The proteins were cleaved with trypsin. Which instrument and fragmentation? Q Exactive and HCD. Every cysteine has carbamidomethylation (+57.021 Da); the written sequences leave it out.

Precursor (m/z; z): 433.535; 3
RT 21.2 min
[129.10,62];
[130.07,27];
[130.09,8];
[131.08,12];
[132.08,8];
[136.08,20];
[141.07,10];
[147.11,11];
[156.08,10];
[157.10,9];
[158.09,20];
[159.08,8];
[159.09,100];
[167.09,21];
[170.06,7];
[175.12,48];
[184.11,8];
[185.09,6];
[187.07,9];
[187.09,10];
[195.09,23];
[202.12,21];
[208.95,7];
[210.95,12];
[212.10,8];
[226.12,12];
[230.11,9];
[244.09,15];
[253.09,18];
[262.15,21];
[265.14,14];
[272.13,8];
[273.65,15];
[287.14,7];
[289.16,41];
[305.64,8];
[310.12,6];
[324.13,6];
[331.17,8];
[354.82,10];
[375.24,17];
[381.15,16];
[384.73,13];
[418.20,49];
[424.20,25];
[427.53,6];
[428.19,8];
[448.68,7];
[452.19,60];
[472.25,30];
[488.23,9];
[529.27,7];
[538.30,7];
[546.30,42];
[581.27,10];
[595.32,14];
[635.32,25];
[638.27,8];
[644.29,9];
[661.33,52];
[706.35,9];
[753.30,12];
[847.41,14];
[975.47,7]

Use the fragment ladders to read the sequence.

The 3+ precursor ion, m/z 433.535, has neutral mass 1297.583 Da.

Stepping through the y ions from the C-terminus, beginning from water plus a proton (19.018):
y1 175.12: +156.10 = R
y2 289.16: +114.04 = N
y3 418.20: +129.04 = E
y4 546.30: +128.10 = K
y5 661.33: +115.03 = possibly D
y6 847.41: +186.08 = W
y 975.47: +128.06 = a gap that fits Q, or A + G (order open)
What is left from the last y ion to MH+: 323.12 = a gap that fits H + W (order open)

Beginning at a proton (1.007), read the b ions from the N-terminus:
b2 195.09: +194.08 = a gap that fits G + H (order open)
b3 324.13: +129.04 = E
b4 381.15: +57.02 = G
b5 452.19: +71.04 = A
b6 638.27: +186.08 = W
b7 753.30: +115.03 = possibly D

From these steps alone: (194.08 Da)EGAW(115.03 Da)KENR.

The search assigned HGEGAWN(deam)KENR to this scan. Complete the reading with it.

194.08: HG, 194.080 by calculation
115.03: N(deam), 115.027 by calculation
Total: 1297.580 Da calculated, 1297.583 Da from the precursor.

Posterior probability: 0.99
Matched peaks: y1-NH3 = 158.09, internal GE-CO = 159.08, imm W = 159.09, a2 = 167.09, y1 = 175.12, internal GE = 187.07, b2 = 195.09, internal EN = 244.09, y4-NH3 2+ = 265.14, y2-NH3 = 272.13, y4 2+ = 273.65, y2 = 289.16, b3 = 324.13, y5 2+ = 331.17, b4 = 381.15, y3 = 418.20, a5 = 424.20, p-H2O 3+ = 427.53, b5 = 452.19, y8 2+ = 488.23, y4-NH3 = 529.27, y4 = 546.30, y10 2+ = 581.27, b6 = 638.27, y5-NH3 = 644.29, y5 = 661.33, b7 = 753.30, y6 = 847.41, y8 = 975.47